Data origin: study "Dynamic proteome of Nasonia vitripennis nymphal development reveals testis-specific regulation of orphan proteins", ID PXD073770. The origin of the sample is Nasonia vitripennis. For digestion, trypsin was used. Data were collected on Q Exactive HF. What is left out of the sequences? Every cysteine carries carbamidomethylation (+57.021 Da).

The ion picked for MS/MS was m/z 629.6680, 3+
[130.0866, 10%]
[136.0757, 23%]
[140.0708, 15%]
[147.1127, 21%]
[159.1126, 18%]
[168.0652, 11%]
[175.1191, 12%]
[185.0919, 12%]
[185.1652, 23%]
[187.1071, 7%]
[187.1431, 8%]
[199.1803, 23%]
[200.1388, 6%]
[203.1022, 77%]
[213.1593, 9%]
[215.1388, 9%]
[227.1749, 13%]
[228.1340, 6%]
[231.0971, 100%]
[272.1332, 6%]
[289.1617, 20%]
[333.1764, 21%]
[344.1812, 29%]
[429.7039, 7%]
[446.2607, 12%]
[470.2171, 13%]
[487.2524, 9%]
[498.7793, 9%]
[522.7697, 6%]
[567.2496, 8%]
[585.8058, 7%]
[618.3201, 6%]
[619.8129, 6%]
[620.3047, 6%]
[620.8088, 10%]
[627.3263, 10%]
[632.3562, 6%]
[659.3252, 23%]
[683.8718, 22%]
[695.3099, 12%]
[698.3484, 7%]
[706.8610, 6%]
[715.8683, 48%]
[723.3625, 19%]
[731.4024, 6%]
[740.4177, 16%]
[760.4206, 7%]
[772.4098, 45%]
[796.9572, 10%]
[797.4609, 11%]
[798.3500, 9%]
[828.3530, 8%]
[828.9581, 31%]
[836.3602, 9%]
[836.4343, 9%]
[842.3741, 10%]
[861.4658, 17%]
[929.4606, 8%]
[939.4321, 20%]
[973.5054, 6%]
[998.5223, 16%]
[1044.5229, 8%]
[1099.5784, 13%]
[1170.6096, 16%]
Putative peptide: TEIILM[Oxidation]ATHTQSVLGEK (prob. 0.99)
PTMs: oxidation on M6
Chemical formula: C81H139N21O28S
Theoretical neutral mass: 1885.9819 Da
Error: +0.1 ppm
Share of listed intensity explained: 65%
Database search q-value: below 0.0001
Protein match: 40S ribosomal protein S3 (100114225, A0A7M7GAL4)
Residues: 47-63
Precursor neutral mass: 1885.982 Da
Order taken from the database: T1-E2, S12-V13, G15-E16
Assigned peaks: 130.09 y1-NH3 | 147.11 y1 | 159.11 int(SV-CO) | 185.17 int(VL-CO) | 187.11 int(SV) | 199.18 int(II-CO) | 203.10 a2 | 213.16 int(VL) | 227.17 int(II) | 231.10 b2 | 333.18 y3 | 344.18 b3 | 446.26 y4 | 585.81 y11²⁺ | 619.81 b11-NH3²⁺ | 627.33 y12-CH4SO²⁺ | 632.36 y6 | 659.33 y12²⁺ | 683.87 y13-CH4SO²⁺ | 706.86 y13-H2O²⁺ | 715.87 y13²⁺ | 760.42 y7 | 772.41 y14²⁺ | 796.96 y15-CH4SO²⁺ | 797.46 y15-CH4SO²⁺ iso1 | 828.96 y15²⁺ | 861.47 y8 | 998.52 y9 | 1099.58 y10 | 1170.61 y11